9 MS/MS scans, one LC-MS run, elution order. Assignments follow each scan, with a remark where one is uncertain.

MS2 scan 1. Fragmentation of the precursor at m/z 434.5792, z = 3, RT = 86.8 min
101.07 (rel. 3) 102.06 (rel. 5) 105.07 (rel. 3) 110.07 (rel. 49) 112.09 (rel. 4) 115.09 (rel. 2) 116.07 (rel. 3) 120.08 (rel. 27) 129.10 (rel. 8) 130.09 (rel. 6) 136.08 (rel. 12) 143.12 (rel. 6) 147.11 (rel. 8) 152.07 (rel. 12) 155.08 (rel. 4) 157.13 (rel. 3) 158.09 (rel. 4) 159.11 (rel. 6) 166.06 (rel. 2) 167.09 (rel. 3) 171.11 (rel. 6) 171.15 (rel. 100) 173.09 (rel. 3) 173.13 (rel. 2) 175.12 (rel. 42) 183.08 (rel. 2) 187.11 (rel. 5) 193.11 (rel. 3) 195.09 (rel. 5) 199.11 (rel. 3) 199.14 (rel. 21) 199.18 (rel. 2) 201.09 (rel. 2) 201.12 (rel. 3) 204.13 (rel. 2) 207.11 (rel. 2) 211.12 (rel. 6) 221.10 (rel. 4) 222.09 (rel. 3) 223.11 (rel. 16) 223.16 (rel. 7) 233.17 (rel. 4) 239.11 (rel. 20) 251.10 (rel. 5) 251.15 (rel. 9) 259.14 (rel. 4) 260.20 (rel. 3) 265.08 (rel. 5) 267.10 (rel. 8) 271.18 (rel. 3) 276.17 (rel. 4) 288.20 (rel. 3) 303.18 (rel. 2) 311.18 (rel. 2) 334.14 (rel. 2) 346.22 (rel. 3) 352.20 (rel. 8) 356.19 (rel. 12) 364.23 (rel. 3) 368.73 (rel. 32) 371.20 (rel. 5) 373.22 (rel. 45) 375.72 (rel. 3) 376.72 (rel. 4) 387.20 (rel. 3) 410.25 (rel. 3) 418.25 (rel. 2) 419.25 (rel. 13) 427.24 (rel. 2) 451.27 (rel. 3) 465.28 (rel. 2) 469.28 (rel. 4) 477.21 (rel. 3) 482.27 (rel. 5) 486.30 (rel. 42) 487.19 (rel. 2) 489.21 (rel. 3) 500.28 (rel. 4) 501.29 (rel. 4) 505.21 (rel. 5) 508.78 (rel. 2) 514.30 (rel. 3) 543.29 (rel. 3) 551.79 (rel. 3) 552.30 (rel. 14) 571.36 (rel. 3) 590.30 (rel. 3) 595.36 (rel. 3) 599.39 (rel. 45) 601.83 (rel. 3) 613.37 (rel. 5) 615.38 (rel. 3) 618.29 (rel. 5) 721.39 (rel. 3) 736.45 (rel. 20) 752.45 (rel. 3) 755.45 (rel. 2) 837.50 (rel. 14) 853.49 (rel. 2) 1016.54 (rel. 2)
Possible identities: not identified

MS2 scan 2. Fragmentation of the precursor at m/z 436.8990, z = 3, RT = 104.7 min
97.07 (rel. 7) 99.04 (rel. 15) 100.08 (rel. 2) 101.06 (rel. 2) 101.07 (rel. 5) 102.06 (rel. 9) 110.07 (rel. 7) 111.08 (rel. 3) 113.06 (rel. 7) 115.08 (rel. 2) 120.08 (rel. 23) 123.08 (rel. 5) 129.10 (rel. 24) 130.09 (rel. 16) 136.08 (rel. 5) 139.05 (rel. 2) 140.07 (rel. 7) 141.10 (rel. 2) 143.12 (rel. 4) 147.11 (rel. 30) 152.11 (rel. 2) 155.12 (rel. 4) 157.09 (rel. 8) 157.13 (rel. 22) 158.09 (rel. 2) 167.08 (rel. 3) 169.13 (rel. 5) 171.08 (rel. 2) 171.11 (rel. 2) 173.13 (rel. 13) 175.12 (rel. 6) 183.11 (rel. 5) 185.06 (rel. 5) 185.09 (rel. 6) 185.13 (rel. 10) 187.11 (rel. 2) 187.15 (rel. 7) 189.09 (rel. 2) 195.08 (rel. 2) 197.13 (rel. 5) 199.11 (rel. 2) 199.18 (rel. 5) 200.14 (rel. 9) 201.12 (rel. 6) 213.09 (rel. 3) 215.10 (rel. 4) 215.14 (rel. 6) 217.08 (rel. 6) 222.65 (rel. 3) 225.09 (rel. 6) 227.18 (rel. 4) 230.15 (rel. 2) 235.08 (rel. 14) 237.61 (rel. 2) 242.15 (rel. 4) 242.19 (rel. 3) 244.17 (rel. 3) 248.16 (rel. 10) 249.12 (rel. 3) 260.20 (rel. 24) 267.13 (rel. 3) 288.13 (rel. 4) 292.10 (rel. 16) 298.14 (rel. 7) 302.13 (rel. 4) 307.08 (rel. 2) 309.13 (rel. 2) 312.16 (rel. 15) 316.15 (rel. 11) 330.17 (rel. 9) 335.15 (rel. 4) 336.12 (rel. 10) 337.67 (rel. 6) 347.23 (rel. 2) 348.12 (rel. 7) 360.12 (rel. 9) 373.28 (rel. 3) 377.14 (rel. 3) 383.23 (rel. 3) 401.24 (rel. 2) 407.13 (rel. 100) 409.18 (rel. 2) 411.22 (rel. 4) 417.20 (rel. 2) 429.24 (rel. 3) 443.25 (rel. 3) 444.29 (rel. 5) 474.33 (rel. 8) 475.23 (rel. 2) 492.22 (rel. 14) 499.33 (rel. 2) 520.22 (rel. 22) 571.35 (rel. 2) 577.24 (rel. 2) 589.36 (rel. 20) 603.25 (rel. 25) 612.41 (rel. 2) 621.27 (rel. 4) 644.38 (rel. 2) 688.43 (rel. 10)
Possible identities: {"HN[Ammonia-loss]GDLTVDTIIK": 0.75, "something unlisted": 0.25}
Marked peaks: 407.13 b4, 147.11 y1, 603.25 b6-18, 260.20 y2, 129.10 y1-18, 520.22 b5, 589.36 y5, 292.10 b3, 130.09 y1-17, 312.16 DLT-18 internal, 235.08 b2, 492.22 a5, 173.13 TV-28 internal, 316.15 TVD internal, 688.43 y6, 330.17 DLT internal, 474.33 y4, 187.15 y3^2, 110.07 imm. H, 298.14 TVD-18 internal, 201.12 TV internal, 217.08 DT internal, 215.14 LT internal, 183.11 TV-18 internal, 199.18 II-28 internal, 197.13 LT-18 internal, 302.13 b6-18^2, 621.27 b6, 215.10 VD internal, 227.18 II internal, 429.24 DLTV internal, 373.28 y3, 242.19 y2-18, 443.25 DTII internal, 571.35 y5-18, 409.18 b8-18^2, 187.11 VD-28 internal, 189.09 DT-28 internal, 417.20 TVDT internal

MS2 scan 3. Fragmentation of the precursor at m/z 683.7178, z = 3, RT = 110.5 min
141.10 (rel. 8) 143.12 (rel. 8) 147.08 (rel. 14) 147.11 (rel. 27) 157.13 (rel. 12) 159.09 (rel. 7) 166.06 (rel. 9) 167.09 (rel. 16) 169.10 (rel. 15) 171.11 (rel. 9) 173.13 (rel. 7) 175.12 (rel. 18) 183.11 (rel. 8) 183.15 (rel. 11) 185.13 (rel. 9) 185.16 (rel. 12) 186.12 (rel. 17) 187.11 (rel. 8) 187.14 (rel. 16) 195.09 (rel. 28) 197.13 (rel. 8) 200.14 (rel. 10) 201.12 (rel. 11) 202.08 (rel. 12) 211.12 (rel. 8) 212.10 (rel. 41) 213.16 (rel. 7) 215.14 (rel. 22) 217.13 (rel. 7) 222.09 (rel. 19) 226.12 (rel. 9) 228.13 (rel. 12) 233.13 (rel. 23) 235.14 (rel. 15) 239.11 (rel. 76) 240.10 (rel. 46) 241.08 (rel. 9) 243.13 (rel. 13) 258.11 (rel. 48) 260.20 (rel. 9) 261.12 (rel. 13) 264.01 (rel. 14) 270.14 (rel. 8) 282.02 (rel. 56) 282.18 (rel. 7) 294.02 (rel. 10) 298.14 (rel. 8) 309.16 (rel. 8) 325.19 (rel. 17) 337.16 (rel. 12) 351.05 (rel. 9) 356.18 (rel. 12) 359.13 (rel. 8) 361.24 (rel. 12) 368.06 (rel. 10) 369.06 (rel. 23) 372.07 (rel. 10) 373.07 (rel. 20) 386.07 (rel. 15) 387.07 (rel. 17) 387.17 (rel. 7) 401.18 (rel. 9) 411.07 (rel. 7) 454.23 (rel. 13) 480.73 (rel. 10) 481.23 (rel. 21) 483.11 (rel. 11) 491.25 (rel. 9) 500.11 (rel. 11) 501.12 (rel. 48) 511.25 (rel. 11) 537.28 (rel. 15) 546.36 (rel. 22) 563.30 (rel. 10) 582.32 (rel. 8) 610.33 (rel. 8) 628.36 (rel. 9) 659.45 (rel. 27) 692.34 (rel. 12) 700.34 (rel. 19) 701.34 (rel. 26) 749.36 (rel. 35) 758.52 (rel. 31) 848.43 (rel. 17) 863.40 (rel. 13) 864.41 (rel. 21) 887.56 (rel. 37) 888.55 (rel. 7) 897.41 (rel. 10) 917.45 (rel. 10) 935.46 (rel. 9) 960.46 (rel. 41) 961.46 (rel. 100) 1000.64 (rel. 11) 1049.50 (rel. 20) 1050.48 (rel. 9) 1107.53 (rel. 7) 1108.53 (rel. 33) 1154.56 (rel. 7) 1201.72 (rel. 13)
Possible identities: {"THPNIEGVSNLEVIK[Carbamidomethyl]TLK": 0.90}
Monoisotopic mass: 2048.1266 Da; Bond coverage: 14 of 17; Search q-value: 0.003; Order taken from the database: T1-H2, P3-I5
Marked peaks: 239.11 b2, 887.56 y7, 749.36 b7, 758.52 y6, 659.45 y5, 147.11 y1, 546.36 y4, 1049.50 b10, 325.19 PNI internal, 848.43 b8, 454.23 PNIE internal, 1201.72 y10, 692.34 b6, 361.24 y3, 1000.64 y8, 511.25 PNIEG internal, 917.45 b9-18, 563.30 b5, 260.20 y2, 935.46 b9, 211.12 a2

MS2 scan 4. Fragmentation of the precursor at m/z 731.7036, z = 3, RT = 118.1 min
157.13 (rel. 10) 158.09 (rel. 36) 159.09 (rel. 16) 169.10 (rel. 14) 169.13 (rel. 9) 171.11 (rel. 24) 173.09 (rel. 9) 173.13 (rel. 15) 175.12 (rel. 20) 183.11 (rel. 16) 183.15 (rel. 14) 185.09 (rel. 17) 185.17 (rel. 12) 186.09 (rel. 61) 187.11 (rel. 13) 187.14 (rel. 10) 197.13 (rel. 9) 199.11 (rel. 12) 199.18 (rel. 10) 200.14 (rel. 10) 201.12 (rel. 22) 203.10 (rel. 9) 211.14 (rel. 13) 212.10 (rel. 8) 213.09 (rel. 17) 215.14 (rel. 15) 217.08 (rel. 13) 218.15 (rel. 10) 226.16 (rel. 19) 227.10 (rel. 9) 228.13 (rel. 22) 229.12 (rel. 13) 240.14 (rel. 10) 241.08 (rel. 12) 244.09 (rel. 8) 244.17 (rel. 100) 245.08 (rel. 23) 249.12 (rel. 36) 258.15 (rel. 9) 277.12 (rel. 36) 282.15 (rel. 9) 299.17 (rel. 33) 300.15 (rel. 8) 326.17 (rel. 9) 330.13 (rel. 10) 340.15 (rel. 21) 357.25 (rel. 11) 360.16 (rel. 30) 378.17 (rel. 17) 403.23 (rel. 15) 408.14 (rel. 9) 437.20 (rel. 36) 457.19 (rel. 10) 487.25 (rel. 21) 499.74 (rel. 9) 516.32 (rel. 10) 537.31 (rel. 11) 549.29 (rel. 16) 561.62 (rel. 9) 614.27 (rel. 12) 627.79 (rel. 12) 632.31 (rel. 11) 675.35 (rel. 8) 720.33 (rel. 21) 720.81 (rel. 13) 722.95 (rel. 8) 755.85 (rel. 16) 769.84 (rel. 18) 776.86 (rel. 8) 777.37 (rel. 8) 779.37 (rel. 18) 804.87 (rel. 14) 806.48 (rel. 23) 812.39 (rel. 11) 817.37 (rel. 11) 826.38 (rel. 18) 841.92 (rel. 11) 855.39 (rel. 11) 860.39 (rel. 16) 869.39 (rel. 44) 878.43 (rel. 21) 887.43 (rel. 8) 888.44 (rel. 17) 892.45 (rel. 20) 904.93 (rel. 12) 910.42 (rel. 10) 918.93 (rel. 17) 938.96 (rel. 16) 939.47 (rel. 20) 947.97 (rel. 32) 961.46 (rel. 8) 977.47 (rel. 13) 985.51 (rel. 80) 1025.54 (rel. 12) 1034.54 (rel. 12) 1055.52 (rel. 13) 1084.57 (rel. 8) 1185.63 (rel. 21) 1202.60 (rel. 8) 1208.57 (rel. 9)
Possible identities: unidentified

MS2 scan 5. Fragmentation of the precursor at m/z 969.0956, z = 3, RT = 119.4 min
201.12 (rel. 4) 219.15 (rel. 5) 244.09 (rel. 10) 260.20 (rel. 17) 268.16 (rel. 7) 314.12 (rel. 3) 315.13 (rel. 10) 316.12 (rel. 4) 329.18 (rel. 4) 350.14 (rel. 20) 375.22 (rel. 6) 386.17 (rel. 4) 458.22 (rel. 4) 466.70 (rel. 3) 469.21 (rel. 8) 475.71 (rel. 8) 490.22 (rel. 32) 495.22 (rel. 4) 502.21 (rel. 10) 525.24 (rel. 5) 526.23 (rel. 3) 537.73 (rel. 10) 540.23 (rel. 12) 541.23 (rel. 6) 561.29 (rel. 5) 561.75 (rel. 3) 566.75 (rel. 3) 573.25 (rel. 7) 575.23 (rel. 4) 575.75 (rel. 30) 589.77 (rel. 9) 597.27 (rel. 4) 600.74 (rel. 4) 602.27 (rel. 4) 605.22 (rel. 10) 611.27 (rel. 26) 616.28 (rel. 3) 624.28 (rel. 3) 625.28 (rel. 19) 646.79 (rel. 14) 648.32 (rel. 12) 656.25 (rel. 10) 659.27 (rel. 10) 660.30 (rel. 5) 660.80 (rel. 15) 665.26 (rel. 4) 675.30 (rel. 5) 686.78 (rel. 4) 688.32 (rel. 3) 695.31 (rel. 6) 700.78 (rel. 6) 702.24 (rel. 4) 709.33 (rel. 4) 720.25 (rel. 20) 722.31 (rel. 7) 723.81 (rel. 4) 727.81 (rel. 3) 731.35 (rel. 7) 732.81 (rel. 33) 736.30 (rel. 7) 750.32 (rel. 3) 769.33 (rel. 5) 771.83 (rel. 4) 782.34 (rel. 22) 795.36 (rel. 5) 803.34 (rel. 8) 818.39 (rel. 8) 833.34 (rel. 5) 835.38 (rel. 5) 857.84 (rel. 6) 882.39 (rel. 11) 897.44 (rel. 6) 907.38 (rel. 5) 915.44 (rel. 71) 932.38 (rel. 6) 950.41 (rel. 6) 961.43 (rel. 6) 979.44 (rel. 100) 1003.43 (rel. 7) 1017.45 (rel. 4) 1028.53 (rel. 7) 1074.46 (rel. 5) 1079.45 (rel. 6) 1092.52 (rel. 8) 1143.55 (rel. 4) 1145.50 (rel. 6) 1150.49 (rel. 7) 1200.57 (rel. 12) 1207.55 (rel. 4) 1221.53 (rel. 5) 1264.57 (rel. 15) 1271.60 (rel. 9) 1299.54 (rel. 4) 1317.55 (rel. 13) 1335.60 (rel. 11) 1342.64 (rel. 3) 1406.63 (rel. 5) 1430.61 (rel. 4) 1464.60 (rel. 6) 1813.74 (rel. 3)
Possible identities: {"VC[Trioxidation]VFGDQHHLDEAAAGDIPSM[Oxidation]SADDLK": 0.85, "something unlisted": 0.15}
Monoisotopic mass: 2904.2542 Da; Bond coverage: 14 of 26; Order taken from the database: V1-V3, F4-D11, E12-A13, A23-D24, L26-K27
Marked peaks: 979.44 y9, 915.44 y9-64, 490.22 y9^2, 350.14 b3, 260.20 y2, 1264.57 y12, 1200.57 y12-64, 648.32 y6, 882.39 y8, 1335.60 y13, 244.09 AGD internal, 605.22 PSM[Oxidation]SAD internal, 315.13 AAGD internal, 1092.52 y10, 818.39 y8-64, 1028.53 y10-64, 731.35 y7-64, 961.43 y9-18, 375.22 y3, 695.31 y14-17^2, 561.29 y5, 795.36 y7, 907.38 b17^2, 1207.55 y11, 1143.55 y11-64, 458.22 y9-64^2, 1299.54 b11, 316.12 DEA internal, 624.28 y12-17^2, 1342.64 y14-64, 1813.74 b17, 750.32 b13^2

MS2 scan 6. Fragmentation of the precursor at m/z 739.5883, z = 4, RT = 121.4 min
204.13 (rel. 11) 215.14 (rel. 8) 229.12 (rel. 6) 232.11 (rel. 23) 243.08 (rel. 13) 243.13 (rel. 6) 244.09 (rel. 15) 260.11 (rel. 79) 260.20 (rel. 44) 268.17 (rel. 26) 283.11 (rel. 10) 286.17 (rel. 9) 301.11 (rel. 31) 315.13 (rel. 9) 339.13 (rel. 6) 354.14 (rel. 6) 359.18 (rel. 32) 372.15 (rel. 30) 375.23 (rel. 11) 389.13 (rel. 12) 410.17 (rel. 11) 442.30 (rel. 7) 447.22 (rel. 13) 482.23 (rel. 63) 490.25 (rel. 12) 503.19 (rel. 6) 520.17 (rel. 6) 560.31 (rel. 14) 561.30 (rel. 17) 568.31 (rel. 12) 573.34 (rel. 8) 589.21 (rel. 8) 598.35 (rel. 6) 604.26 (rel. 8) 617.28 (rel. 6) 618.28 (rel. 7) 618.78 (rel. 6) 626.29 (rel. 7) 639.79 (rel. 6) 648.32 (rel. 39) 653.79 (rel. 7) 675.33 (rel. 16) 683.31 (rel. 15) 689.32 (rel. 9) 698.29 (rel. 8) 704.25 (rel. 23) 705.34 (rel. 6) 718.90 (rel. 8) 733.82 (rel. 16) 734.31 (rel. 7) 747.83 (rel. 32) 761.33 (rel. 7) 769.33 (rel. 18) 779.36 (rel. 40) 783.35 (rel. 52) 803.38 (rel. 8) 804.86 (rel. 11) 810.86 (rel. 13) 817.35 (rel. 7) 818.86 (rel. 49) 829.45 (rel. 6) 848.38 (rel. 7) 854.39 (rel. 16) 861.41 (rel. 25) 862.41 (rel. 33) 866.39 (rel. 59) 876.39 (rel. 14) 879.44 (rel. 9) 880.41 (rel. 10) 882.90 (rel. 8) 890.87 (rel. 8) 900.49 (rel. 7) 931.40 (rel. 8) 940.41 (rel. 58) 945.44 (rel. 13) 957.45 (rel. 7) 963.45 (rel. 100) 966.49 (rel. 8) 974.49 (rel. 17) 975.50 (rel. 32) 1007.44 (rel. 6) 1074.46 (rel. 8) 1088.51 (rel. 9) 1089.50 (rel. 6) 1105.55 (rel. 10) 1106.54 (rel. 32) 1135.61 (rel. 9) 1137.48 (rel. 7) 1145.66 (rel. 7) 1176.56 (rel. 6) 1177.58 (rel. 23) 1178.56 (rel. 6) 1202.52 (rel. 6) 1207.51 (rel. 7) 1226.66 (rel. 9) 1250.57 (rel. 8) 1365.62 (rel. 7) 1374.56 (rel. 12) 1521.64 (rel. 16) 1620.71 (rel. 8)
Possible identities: {"VC[Carbamidomethyl]VFGDQHH[Carbamidomethyl]LDEAAAGDIPSMSADDLK": 0.35, "VC[Carbamidomethyl]VFGDQH[Carbamidomethyl]HLDEAAAGDIPSMSADDLK": 0.35, "something unlisted": 0.30}
The site of the modification is ambiguous.
Marked peaks, assuming the first: 963.45 y9, 260.11 b2, 482.23 y9^2, 866.39 y8, 940.41 b17^2, 783.35 b13^2, 818.86 b14^2, 260.20 y2, 779.36 y7, 648.32 y6, 359.18 b3, 747.83 b12^2, 301.11 GDQ internal, 232.11 a2, 854.39 b15^2, 683.31 b11^2, 244.09 DQ internal, 945.44 y9-18, 389.13 SADD internal, 490.25 y4, 375.23 y3, 315.13 AAGD internal, 931.40 b17-18^2, 882.90 b16^2, 1250.57 b10, 848.38 y8-18, 1365.62 b11, 229.12 LD internal, 617.28 b10-17^2

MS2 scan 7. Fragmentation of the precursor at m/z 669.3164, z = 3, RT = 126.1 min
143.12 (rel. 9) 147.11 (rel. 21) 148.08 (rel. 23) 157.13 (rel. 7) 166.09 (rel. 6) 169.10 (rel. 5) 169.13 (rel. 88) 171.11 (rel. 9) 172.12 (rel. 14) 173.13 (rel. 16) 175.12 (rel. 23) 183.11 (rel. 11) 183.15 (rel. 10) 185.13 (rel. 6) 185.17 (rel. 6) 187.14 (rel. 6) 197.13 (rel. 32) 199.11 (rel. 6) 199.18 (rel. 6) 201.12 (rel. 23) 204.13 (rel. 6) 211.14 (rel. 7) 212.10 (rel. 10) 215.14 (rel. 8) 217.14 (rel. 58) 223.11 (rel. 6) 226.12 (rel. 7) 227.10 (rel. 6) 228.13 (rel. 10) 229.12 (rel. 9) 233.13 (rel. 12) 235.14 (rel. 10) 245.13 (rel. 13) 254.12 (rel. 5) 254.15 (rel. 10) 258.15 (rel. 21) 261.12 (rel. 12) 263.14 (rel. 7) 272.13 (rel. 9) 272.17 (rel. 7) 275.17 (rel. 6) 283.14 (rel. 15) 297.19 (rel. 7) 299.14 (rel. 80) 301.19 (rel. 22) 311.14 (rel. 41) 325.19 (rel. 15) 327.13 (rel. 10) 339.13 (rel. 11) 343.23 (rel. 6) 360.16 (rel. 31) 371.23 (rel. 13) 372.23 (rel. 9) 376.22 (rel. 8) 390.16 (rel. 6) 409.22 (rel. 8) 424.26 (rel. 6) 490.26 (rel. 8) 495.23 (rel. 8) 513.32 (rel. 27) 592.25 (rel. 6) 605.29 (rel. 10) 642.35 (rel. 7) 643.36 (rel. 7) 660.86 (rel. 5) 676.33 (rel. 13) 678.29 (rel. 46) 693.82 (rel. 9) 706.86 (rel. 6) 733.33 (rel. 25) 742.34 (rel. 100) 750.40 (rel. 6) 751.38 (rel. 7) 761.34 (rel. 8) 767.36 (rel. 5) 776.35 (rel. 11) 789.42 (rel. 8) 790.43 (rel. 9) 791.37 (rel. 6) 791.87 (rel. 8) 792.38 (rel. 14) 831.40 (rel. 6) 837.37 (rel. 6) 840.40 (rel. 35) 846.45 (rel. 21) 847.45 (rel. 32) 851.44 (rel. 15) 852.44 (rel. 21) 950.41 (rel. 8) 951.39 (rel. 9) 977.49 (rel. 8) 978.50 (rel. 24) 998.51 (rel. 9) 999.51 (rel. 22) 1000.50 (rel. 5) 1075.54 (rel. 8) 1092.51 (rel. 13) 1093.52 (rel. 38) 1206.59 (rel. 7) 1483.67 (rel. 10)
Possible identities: {"YYPVPYESGLAGEGLAPGK, carrying a potassium ion in place of a proton (+37.956 Da) at an undetermined site": 0.40, "something unlisted": 0.60}
Marked peaks: 742.34 y15^2, 299.14 a2, 840.40 y17^2, 733.33 y15-18^2, 301.19 y3, 147.11 y1, 258.15 SGL internal, 792.38 y16^2 13C, 327.13 b2, 1483.67 y15, 372.23 y4, 693.82 y14^2, 791.87 y16^2, 226.12 APG internal, 831.40 y17-18^2, 204.13 y2, 390.16 PYE internal

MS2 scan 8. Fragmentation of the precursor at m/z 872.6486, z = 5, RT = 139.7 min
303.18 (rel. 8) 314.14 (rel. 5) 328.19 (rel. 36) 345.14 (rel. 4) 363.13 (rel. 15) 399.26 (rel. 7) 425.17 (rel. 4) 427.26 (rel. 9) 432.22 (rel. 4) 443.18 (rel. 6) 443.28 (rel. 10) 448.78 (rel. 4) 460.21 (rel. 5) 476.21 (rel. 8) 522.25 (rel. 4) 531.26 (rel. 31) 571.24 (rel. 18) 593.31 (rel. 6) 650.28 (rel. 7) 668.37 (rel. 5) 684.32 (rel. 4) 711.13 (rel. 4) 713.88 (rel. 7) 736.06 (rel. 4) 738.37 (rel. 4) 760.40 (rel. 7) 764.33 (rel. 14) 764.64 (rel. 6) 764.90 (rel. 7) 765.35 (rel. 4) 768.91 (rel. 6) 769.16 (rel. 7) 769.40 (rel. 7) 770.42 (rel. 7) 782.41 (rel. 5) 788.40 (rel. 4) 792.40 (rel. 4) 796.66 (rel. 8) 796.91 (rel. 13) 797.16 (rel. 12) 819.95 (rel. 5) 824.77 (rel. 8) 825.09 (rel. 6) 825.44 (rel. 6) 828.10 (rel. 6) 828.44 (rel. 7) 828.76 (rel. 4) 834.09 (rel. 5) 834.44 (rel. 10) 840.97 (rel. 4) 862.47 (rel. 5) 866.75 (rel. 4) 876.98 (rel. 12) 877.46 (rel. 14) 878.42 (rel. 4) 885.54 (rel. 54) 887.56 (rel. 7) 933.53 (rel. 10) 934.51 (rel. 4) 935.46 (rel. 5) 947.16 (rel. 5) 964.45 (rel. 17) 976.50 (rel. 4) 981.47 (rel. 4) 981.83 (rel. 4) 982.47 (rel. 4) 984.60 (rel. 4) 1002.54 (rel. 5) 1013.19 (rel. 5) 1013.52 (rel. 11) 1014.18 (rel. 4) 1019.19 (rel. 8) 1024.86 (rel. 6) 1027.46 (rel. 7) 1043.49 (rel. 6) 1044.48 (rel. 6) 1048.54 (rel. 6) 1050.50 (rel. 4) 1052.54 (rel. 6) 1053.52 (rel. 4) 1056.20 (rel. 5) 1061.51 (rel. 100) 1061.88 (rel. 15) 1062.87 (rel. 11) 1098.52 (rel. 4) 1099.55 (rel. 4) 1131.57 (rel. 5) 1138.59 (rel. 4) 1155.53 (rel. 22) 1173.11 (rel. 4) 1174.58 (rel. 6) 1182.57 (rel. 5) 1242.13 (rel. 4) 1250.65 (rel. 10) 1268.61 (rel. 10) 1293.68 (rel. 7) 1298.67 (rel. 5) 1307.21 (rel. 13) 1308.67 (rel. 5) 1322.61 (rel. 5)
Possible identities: {"IQAVDDRHIHLQLVNIHMAASHLPESEQIPSLNSMEQR picked at isotope +2": 0.98}
Monoisotopic mass: 4356.1856 Da; Bond coverage: 22 of 37; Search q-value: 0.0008; Order taken from the database: I1-H8, L11-Q12, M18-A20, P24-E25, S26-E27, S31-L32, S34-M35, Q37-R38
Marked peaks: 1061.51 y9, 531.26 y9^2, 571.24 PESEQ internal, 964.45 y8, 1061.88 b28^3, 764.33 y6, 1307.21 b23^2, 876.98 b15^2, 933.53 b16^2, 1250.65 b22^2, 303.18 y2, 1019.19 b27^3, 713.88 b12^2, 650.28 y5, 770.42 b13^2, 443.18 PESE internal, 1044.48 y9-17, 1174.58 y10, 593.31 b10^2, 1048.54 b9, 1043.49 y9-18, 668.37 b17^3, 314.14 PES internal, 834.09 b22^3, 1298.67 b23-17^2, 947.16 b25^3, 819.95 b14^2, 935.46 b8, 684.32 PESEQI internal, 1242.13 b22-17^2, 1173.11 b21-18^2, 345.14 SEQ internal, 522.25 y9-18^2, 1138.59 b20^2, 788.40 b21^3, 432.22 y3

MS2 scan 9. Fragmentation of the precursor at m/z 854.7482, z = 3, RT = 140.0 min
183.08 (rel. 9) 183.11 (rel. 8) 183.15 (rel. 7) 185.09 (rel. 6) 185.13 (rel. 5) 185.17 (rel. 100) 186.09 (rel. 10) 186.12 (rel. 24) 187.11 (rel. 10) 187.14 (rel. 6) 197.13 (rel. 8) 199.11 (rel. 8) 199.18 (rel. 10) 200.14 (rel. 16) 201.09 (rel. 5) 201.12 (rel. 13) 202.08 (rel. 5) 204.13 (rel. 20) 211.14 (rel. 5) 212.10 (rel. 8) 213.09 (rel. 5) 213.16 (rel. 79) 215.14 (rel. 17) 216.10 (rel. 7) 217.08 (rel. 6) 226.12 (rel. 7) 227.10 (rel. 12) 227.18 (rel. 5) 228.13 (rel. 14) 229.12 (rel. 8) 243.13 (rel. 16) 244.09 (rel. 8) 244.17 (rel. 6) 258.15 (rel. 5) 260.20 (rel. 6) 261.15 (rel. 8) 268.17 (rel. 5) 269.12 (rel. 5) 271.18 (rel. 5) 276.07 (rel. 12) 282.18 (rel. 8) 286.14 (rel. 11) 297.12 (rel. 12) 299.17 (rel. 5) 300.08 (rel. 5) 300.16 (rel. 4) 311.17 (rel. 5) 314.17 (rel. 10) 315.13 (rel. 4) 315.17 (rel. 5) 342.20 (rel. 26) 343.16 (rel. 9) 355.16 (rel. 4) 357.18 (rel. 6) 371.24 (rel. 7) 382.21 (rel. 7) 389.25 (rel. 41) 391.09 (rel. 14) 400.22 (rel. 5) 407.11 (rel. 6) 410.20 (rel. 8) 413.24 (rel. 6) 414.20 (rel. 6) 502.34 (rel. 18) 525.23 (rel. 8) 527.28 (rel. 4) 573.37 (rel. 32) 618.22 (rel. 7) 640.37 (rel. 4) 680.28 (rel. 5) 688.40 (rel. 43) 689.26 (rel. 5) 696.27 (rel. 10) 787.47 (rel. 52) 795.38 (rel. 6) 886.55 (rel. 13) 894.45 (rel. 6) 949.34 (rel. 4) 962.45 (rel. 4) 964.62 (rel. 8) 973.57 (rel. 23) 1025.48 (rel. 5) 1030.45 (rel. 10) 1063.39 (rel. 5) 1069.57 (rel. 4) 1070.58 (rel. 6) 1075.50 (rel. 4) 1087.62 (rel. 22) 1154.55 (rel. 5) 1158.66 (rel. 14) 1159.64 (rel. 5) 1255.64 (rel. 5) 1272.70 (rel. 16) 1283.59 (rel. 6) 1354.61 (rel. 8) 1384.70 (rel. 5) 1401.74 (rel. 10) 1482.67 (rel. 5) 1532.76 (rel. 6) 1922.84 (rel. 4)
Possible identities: {"VLEAGGLDC[Carbamidomethyl]DMENANSVVDALK[Carbamidomethyl]GK": 0.40, "VLEAGGLDC[Carbamidomethyl]DMENANSVVDALKGK[Carbamidomethyl]": 0.35, "something unlisted": 0.25}
The site of the modification is ambiguous.
Marked peaks, assuming the first: 185.17 a2, 213.16 b2, 787.47 y7, 688.40 y6, 389.25 y3, 573.37 y5, 342.20 b3, 186.12 y2-18, 973.57 y9, 1087.62 y10, 204.13 y2, 502.34 y4, 215.14 LE-28 internal, 243.13 LE internal, 1272.70 y12, 391.09 DC[Carbamidomethyl]D internal, 228.13 GGL internal, 1158.66 y11, 886.55 y8, 201.12 LD-28 internal, 276.07 DC[Carbamidomethyl] internal, 297.12 ENA-18 internal, 286.14 GLD internal, 186.09 NA internal, 1401.74 y13, 314.17 LEA internal, 1030.45 b10, 187.11 y2-17, 343.16 GGLD internal, 183.08 EA-18 internal, 229.12 LD internal, 244.09 EN internal, 216.10 EN-28 internal, 371.24 y3-18, 1070.58 y10-17, 407.11 C[Carbamidomethyl]DM internal, 413.24 b4, 400.22 NSVV internal, 185.13 AL internal, 201.09 EA internal, 299.17 AGGL internal, 1384.70 y13-17, 202.08 NS internal, 1075.50 y20^2, 527.28 b6, 640.37 b7, 315.13 ENA internal, 300.16 DAL internal

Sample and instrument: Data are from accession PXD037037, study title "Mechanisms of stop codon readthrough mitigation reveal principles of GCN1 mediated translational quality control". Species in the dataset: Caenorhabditis elegans and Homo sapiens. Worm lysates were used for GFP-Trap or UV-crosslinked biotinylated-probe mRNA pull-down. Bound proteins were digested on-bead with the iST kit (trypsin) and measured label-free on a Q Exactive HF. Protease: trypsin. Instrument: Q Exactive HF, HCD.